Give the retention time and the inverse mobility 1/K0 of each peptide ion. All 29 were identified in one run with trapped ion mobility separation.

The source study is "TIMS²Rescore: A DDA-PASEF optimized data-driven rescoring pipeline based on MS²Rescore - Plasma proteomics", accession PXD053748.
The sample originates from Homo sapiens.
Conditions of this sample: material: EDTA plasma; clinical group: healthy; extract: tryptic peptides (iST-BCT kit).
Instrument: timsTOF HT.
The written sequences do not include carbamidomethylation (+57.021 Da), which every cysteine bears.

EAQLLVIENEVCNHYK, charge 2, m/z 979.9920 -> 1/K0 1.242, RT 48.6 min
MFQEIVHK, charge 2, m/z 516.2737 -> 1/K0 0.848, RT 26.5 min
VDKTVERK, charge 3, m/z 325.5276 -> 1/K0 0.661, RT 2.9 min
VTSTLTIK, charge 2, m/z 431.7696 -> 1/K0 0.803, RT 23.7 min
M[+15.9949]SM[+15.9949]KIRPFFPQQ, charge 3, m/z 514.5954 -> 1/K0 0.765, RT 38.5 min
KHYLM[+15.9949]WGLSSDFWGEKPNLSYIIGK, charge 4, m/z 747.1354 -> 1/K0 1.001, RT 51.2 min
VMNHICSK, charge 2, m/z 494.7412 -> 1/K0 0.832, RT 7.0 min
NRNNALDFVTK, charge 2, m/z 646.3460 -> 1/K0 0.933, RT 32.3 min
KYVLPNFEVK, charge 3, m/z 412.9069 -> 1/K0 0.771, RT 45.8 min
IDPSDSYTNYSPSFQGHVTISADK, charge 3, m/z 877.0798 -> 1/K0 0.932, RT 46.2 min
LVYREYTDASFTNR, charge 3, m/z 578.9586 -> 1/K0 0.813, RT 36.1 min
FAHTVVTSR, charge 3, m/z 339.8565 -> 1/K0 0.708, RT 12.8 min
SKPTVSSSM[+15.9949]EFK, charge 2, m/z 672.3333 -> 1/K0 0.963, RT 13.0 min
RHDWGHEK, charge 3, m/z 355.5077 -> 1/K0 0.696, RT 2.7 min
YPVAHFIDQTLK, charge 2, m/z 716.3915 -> 1/K0 1.071, RT 46.8 min
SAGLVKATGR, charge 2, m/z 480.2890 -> 1/K0 0.842, RT 9.0 min
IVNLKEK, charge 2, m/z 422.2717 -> 1/K0 0.793, RT 10.4 min
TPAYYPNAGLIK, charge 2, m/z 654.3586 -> 1/K0 0.997, RT 45.0 min
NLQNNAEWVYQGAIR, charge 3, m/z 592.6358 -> 1/K0 0.895, RT 47.7 min
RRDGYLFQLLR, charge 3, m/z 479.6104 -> 1/K0 0.779, RT 48.2 min
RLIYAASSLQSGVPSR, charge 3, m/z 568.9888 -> 1/K0 0.895, RT 38.9 min
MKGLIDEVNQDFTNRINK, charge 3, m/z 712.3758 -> 1/K0 0.938, RT 47.4 min
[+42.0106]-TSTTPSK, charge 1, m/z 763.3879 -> 1/K0 0.859, RT 8.2 min
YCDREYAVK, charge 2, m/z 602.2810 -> 1/K0 0.930, RT 11.0 min
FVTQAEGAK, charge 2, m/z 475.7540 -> 1/K0 0.797, RT 11.7 min
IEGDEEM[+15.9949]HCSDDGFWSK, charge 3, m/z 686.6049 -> 1/K0 0.885, RT 32.1 min
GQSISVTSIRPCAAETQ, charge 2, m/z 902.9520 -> 1/K0 1.114, RT 40.9 min
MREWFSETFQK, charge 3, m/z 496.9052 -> 1/K0 0.757, RT 45.8 min
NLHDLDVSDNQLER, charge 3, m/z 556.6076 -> 1/K0 0.821, RT 35.8 min